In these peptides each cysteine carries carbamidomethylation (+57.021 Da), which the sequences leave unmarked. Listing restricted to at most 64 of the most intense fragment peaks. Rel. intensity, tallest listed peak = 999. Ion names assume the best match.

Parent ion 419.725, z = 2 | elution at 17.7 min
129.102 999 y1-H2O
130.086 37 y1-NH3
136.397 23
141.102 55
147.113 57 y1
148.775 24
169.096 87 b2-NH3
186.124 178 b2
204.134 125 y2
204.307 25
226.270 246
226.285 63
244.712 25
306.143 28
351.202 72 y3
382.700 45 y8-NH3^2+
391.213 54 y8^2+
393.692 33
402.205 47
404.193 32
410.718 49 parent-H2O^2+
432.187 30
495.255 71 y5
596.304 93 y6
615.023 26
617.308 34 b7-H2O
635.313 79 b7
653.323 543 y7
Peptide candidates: {"GKGTGSFGK": "almost certain"}
PTMs: none; Elemental formula: C36H59N11O12; Theoretical neutral mass: 837.4345 Da; Explained intensity: 79%; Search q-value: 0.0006

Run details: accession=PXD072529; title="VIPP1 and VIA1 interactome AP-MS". Species in the dataset: Synechocystis sp. PCC 6803 and Chlamydomonas reinhardtii. The study identifies interaction partners of the chloroplast protein VIA1 and the thylakoid remodelling factor VIPP1, using FLAG and anti-VIPP1 co-immunoprecipitation with mass spectrometry in Chlamydomonas reinhardtii under standard and high light, in wild type and via1 backgrounds, with bead-only or untagged controls. A FLAG IP of a tagged VIA1 ortholog in Synechocystis sp. PCC 6803 tests conservation. Sample details: extract: co-immunoprecipitation eluate, in-gel trypsin digest. Proteolysis: trypsin. Which fragmentation method? HCD.